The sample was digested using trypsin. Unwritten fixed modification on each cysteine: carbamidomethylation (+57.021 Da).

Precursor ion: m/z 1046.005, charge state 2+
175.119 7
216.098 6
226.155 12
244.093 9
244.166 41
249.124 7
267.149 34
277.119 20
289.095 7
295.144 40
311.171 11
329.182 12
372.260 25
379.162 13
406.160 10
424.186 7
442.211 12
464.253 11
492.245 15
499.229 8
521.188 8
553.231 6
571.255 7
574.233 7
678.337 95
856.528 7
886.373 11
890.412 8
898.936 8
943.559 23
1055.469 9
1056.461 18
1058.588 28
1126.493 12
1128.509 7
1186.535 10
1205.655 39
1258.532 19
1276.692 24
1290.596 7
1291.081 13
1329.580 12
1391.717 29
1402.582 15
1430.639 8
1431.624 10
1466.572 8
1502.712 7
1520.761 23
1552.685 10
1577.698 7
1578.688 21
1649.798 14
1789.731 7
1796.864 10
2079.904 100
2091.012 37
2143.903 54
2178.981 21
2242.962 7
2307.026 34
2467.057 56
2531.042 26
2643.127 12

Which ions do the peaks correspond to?
y2 244.166, y3 372.260, y8 856.528, y9 943.559, y10 1058.588, y11 1205.655, y12 1276.692, y13 1391.717, y14 1520.761, y15 1649.798, y16 1796.864, y16++ 898.936, b2 295.144, b3 442.211, b4 571.255, y2-H2O 226.155, a2 267.149, p 2091.012, FEE internal 406.160, FFE internal 424.186, FEED internal 521.188, FFEE internal 553.231

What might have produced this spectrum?
FFFEEDAFDSSGNLIKPK, almost certain, 99%